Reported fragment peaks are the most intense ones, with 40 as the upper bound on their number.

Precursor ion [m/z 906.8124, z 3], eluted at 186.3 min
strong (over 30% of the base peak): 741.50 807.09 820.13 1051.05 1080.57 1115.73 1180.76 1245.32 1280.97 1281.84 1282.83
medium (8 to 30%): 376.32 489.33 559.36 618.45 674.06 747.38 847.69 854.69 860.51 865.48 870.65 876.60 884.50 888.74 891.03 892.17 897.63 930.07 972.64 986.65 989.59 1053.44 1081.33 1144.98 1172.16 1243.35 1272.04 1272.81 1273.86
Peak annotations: y1 376.32, y2 489.33, b3 559.36, y3 618.45, y7^2 674.06, y4 747.38, y9^2 820.13, y5 860.51, b11^2 865.48, y10^2 884.50, b12^2 930.07, b13^2 986.65, y6 989.59, b14^2 1051.05, y14^2 or b8 1080.57, b15^2 1115.73, y15^2 1144.98, y16^2 1180.76
Top candidate: [+229.1629]-EAEGSFTEYEK[+229.1629]EIEELK[+229.1629] - 99%
Molecular formula: C113[13C]12H195N22[15N]3O41 | Precursor mass error: -3.8 ppm | Explained intensity: 43% | Backbone bonds with an ion: 12 of 16 | Protein: Nuclear autoantigenic sperm protein (Nasp, Q66HD3) | Organism: Rattus norvegicus | Precursor neutral mass: 2717.415 Da | Residues the ladder does not order: G4-T7, Y9-E10

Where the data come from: The sample was prepared from Rattus norvegicus. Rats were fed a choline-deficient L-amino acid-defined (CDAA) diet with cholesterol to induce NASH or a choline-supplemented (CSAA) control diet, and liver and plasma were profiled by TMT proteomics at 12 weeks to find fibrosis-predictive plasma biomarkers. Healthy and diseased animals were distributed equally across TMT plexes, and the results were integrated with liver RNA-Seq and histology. The sample: strain: Han Wistar (RjHan:WI); time: 12 weeks on diet; diet: CDAA and CSAA animals mixed in one TMT plex. The protein sample was treated with trypsin for digestion. Acquired on Orbitrap Fusion Lumos with CID. Expect fragment mass errors of up to 0.5 m/z.